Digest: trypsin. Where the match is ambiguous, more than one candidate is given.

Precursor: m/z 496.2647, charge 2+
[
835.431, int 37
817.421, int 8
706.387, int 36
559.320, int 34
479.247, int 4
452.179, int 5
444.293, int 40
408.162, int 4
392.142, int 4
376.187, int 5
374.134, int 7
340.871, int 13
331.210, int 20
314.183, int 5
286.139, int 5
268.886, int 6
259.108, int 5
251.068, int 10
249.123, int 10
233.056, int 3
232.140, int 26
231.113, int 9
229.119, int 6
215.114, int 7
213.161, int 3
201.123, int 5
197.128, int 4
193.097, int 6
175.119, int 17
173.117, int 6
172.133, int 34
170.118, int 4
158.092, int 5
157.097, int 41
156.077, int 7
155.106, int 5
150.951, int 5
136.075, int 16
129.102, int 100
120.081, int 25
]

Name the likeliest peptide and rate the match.
- GVEFDLVGR (prob. 99%)

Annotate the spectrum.
a2 at 129.10; b2 at 157.10; y4 at 444.29; y7 at 835.43; y6 at 706.39; y5 at 559.32; y2 at 232.14; immonium F at 120.08; y3 at 331.21; y1 at 175.12; y2-NH3 at 215.11; int VE at 229.12; y1-NH3 at 158.09; b3 at 286.14; int VE-CO at 201.12; y3-NH3 at 314.18; int VEF at 376.19; int LV at 213.16

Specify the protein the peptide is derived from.
Ligand-gated channel (GCM10007049_12060, A0A918PTV3, Echinicola pacifica), residues 659 to 667.

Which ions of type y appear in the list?
y1, y2, y3, y4, y5, y6 and y7.

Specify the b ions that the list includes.
b2 and b3.

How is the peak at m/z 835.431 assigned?
The peak at m/z 835.431 is the ion y7, which here means the last 7 residues (EFDLVGR), charge 1+.